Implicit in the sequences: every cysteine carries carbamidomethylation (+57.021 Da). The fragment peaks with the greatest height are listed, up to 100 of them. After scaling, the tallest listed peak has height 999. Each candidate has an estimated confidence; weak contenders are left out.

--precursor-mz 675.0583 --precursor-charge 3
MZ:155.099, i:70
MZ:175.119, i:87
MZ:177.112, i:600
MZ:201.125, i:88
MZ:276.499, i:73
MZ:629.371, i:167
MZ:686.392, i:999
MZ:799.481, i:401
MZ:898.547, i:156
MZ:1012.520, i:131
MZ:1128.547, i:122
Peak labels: y1+ +R (175.12), y6+ (629.37), y7+ +G (686.39), y8+ +I (799.48), y9+ +V (898.55), b2+ +SL (201.13), b10+ (1012.52)
Proposed sequence: SLVENAIEVGIVIGGGNIIR
How sure: probable
Modifications: none; Formula: C89H155N25O28; Precursor mass error: +2.8 ppm; Matched intensity: 70%; Bond coverage: 7 of 19; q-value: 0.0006; From protein: Uridylate kinase (pyrH, A0A024C4I0); Location: 41-60; Taxon: Helicobacter pylori; Precursor neutral mass: 2022.153 Da

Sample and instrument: Conditions of this sample: organism: Helicobacter pylori. The protease here was trypsin.